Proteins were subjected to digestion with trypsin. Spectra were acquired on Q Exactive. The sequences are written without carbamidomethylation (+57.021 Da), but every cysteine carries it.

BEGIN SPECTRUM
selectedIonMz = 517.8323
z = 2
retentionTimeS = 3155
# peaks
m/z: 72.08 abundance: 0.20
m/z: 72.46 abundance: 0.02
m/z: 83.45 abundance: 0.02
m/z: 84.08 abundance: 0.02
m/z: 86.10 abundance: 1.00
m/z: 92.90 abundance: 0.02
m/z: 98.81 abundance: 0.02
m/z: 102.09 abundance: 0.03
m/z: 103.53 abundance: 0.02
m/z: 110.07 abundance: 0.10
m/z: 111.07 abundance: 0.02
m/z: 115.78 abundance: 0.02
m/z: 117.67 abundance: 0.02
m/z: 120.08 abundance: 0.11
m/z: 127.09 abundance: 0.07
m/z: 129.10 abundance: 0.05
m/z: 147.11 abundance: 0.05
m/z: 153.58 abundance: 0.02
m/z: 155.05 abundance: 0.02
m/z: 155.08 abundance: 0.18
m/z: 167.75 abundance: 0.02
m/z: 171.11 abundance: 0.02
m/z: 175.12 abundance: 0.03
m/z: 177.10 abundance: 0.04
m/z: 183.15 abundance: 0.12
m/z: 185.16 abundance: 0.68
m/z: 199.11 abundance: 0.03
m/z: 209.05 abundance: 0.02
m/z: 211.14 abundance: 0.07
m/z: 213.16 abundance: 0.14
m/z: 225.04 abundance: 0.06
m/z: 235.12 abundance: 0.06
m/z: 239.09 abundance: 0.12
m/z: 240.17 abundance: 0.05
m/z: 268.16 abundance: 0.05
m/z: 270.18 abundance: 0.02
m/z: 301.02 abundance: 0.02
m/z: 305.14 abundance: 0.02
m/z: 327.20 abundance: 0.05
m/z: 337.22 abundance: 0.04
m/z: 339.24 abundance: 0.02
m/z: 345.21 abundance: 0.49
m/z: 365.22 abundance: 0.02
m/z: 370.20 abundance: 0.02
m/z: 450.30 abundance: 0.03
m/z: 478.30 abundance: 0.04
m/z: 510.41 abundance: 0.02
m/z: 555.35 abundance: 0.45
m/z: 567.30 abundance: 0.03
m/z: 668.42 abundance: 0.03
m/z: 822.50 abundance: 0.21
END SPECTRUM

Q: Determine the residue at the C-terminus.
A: Lysine, K.

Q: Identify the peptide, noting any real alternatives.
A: IVGPIPLPTK
Confidence in the match: very high

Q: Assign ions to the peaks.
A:
| m/z | ion |
|---|---|
| 147.11 | y1 |
| 345.21 | y3 |
| 555.35 | y5 |
| 668.42 | y6 |
| 822.50 | y8 |
| 213.16 | b2 |
| 270.18 | b3 |
| 129.10 | y1-H2O |
| 327.20 | y3-H2O |
| 185.16 | a2 |
| 127.09 | internal GP-CO |
| 155.08 | internal GP |
| 171.11 | internal PT-CO |
| 183.15 | internal PI-CO |
| 199.11 | internal PT |
| 211.14 | internal PI |
| 268.16 | internal GPI |
| 365.22 | internal GPIP |
| 72.08 | immonium V |
| 84.08 | immonium K-NH3 |
| 86.10 | immonium L/I |

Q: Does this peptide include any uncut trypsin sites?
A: Count: 0.